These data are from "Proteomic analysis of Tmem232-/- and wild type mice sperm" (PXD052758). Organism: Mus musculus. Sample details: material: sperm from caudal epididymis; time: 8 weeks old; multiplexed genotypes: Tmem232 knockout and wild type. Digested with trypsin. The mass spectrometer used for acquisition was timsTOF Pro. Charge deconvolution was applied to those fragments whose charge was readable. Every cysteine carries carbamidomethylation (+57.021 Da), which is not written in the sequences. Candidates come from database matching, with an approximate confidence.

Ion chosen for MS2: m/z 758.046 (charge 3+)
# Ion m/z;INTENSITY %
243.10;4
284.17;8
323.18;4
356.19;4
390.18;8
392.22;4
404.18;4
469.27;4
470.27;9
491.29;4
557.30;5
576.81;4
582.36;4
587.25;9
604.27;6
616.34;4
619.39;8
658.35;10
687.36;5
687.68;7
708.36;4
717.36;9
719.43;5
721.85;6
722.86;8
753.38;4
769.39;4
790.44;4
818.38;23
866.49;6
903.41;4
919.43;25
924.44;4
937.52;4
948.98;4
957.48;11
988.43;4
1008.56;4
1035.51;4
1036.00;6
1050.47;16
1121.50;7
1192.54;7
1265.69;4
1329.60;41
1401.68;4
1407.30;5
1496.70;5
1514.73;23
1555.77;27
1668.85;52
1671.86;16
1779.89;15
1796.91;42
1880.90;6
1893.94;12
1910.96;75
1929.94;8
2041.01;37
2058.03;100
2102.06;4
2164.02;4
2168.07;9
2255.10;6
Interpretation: DVFNQLLIHAAMTCTSSVHK
How sure: 99%
PTMs: only the fixed ones
Chemical formula: C98H158N28O30S2
Theoretical neutral mass: 2271.1140 Da
Bonds covered: 16 of 19
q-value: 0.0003
Source protein: Tetratricopeptide repeat protein 38 (Ttc38, A3KMP2)
Residues: 412-431
Protein's organism: Mus musculus
Measured neutral mass: 2271.116 Da
Fragment matches:
- y_2, 284.17
- y_4, 470.27
- y_5, 557.30
- y_6, 658.35
- y_7, 818.38
- y_8, 919.43
- y_9, 1050.47
- y_10, 1121.50
- y_11, 1192.54
- y_12, 1329.60
- y_13²⁺, 721.85
- y_14, 1555.77
- y_15, 1668.85
- y_16, 1796.91
- y_17, 1910.96
- y_18, 2058.03
- b_5, 604.27
- b_6, 717.36
- y_14-H2O²⁺, 769.39
- y_16-NH3, 1779.89
- y_17-NH3, 1893.94
- y_18-NH3, 2041.01
- b_5-NH3, 587.25
- internal NQL, 356.19
- internal FNQ, 390.18
- internal NQLL, 469.27